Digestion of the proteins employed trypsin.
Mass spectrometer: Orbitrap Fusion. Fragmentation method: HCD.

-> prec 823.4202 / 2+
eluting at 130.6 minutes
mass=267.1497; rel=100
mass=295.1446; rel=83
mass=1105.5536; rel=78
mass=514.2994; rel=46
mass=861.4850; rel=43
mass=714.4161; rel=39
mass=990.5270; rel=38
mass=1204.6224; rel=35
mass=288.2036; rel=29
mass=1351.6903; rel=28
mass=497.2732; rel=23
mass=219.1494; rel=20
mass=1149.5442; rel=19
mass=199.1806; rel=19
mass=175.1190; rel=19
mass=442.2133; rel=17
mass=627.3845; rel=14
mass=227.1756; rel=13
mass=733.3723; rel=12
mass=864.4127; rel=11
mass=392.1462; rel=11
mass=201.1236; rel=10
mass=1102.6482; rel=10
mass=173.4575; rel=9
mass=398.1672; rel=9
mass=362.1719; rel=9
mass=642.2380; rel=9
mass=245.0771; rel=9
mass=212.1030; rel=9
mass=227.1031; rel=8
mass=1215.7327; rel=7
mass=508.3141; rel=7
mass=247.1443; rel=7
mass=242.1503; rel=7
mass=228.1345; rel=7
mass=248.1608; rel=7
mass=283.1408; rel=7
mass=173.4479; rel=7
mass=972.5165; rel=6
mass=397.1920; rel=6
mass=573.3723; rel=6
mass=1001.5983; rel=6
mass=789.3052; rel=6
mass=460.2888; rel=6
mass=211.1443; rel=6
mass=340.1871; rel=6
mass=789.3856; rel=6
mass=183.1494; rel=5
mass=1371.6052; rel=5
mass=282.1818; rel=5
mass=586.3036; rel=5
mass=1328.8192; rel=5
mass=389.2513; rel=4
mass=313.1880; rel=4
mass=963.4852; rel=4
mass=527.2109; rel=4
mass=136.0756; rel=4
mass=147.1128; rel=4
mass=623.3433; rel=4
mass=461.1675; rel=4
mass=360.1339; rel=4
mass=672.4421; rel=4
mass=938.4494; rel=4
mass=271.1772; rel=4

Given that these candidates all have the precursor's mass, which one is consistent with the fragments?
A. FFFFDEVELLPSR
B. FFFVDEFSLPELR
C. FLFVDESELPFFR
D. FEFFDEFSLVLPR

Answer: B (FFFVDEFSLPELR). For the b and y ions, the match counts are 6 for A, 12 for B, 1 for C and 1 for D.

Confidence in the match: 0.99
Fragment annotation: y1 175.1190, y2 288.2036, y4 514.2994, y5 627.3845, y6 714.4161, y7 861.4850, y8 990.5270, y9 1105.5536, y10 1204.6224, y11 1351.6903, b2 295.1446, b3 442.2133, y2-NH3 271.1772, y4-NH3 497.2732, y8-H2O 972.5165, a2 267.1497, internal-LP-CO 183.1494, internal-SL 201.1236, internal-LP 211.1443, internal-FV-CO 219.1494, internal-PE 227.1031, internal-DE 245.0771, internal-FV 247.1443, internal-LPE 340.1871, internal-FVD 362.1719, internal-DEF 392.1462